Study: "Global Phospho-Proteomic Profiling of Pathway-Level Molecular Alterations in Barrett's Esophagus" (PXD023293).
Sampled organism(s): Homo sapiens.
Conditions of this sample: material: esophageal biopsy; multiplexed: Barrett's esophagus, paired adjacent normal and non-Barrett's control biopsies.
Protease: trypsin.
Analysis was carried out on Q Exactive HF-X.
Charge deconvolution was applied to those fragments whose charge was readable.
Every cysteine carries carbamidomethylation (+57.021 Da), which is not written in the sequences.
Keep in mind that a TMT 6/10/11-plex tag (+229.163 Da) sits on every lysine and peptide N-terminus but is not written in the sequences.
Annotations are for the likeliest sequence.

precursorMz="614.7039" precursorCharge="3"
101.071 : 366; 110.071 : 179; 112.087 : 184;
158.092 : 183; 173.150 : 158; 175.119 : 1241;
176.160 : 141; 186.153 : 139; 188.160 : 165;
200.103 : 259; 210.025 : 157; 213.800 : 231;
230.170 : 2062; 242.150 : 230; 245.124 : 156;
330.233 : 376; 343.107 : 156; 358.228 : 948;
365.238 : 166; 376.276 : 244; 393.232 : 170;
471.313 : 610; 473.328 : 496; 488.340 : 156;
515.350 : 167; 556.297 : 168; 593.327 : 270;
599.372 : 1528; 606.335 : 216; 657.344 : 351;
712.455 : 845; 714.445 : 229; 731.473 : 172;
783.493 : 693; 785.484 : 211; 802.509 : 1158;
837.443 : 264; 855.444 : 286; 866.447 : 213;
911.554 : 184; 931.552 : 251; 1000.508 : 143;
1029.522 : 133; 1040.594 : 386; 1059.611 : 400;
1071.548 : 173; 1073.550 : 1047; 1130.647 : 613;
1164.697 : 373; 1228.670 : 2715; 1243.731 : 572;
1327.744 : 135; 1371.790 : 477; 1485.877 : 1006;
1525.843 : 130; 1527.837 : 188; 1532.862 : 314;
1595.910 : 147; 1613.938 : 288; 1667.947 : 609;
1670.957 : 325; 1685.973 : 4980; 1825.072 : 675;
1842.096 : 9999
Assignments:
m/z 101.071: imm(Q)
m/z 112.087: imm(R-NH3)
m/z 158.092: y1-NH3
m/z 175.119: y1
m/z 230.170: tag ion
m/z 330.233: a1
m/z 358.228: b1
m/z 471.313: b2
m/z 515.350: y2-NH3
m/z 599.372: b3
m/z 712.455: b4
m/z 714.445: y4-NH3
m/z 731.473: y4
m/z 783.493: b5
m/z 785.484: y5-NH3
m/z 802.509: y5
m/z 911.554: b6
m/z 931.552: y6
m/z 1040.594: b7
m/z 1059.611: y7
m/z 1130.647: y8
m/z 1243.731: y9
m/z 1371.790: y10
m/z 1842.096: precursor
Leading candidate: QLQLAQEAAQKR 0.99
Modified residues: only the fixed ones; Elemental formula: C74[13C]8H142N22[15N]2O23; Monoisotopic mass: 1841.0889 Da; Error: +0.5 ppm; Share of listed intensity explained: 57%; Bond coverage: 9 of 11; Neutral mass: 1841.090 Da; Residues the ladder does not order: A9-K11